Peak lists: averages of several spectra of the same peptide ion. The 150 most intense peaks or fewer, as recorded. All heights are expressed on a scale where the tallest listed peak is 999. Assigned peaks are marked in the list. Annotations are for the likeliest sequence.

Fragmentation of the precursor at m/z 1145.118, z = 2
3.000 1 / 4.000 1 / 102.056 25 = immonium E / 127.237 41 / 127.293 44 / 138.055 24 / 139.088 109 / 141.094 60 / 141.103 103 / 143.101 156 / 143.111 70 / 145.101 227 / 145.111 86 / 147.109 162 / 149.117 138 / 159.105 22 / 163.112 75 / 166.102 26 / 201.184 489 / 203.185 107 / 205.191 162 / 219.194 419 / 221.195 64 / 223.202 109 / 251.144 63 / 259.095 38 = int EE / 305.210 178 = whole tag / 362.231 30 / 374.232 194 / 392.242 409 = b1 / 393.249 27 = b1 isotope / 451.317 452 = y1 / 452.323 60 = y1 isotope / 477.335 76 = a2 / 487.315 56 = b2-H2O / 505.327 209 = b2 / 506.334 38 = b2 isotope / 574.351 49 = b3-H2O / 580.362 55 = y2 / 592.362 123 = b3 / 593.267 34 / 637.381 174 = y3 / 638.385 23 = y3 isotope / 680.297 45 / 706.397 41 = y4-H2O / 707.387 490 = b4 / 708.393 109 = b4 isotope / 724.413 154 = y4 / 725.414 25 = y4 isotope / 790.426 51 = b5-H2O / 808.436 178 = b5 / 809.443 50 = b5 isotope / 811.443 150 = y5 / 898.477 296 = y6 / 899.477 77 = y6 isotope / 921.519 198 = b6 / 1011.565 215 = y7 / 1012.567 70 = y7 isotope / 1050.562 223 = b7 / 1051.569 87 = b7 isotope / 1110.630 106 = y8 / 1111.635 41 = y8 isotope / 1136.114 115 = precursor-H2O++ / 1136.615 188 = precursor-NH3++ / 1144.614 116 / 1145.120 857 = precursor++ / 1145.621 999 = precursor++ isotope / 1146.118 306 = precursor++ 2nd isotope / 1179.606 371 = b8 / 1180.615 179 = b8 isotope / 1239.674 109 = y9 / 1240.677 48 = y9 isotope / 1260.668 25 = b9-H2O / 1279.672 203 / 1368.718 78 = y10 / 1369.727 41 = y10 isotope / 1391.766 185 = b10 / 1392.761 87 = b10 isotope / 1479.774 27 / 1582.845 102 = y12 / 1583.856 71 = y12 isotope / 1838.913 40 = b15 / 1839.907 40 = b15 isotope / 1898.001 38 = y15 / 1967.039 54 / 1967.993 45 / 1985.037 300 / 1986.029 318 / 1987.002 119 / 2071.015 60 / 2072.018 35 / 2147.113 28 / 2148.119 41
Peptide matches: {"[iTRAQ8plex]-SLSDTLEEVLSSSGEK[iTRAQ8plex]": "99%"}
PTMs: an iTRAQ 8-plex tag on the N-terminus and an iTRAQ 8-plex tag on K16
Elemental formula: C83[13C]14H165N23[15N]2O37
Calculated mass: 2288.2209 Da
Explained intensity: 66%
Residues whose order the peaks leave open: none

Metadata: Species sampled: Escherichia coli. Fragmented using HCD.